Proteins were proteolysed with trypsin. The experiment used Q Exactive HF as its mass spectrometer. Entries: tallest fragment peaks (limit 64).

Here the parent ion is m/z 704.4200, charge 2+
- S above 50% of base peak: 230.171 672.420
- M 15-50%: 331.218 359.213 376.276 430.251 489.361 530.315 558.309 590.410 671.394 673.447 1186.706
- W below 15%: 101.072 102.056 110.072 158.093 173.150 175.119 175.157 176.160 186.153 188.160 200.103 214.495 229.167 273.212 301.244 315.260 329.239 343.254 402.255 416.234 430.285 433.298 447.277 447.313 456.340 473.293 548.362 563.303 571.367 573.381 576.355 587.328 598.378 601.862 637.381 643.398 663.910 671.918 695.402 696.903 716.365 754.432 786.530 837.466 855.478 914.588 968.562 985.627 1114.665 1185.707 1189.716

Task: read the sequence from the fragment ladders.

A neutral mass of 1406.825 Da follows from the precursor at m/z 704.4200 with charge 2+.

We read the y series from the C-terminus, starting from water plus a proton (19.018):
y1 376.276: +357.258 = K(+229.16)
y2 489.361: +113.085 = L/I
y3 590.410: +101.049 = T
Delta (MH+ - last y): 817.42 = a gap, not read here

From a start of one proton (1.007), the b ions read from the N-terminal end:
b1 359.213: +358.206 = E with the terminal +229.16
b2 430.251: +71.038 = A
b3 558.309: +128.058 = Q
b4 671.394: +113.085 = L/I

From b 671.394, y 590.410 and the neutral mass: 147.04 = M(+15.99)

Peptide: [TMT6plex]-EAQLM[Oxidation]TLK[TMT6plex] | calculated mass: 1406.821 Da. Note that the steps do not separate L from I.

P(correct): 99%
Marked peaks: {"cleaved tag": 230.171, "prec-CH4SO++": 672.420, "b3": 558.309, "y1": 376.276, "b1": 359.213, "y2": 489.361, "b2": 430.251, "y4-CH4SO": 673.447, "b4": 671.394, "a1": 331.218, "a3": 530.315, "y3": 590.410, "b5-CH4SO": 754.432, "a4": 643.398, "y5-CH4SO": 786.530, "y7-CH4SO": 985.627, "b6-CH4SO": 855.478, "a2": 402.255, "y6-CH4SO": 914.588, "b7-CH4SO": 968.562, "E immonium": 102.056, "Q immonium": 101.072, "y3-NH3": 573.381}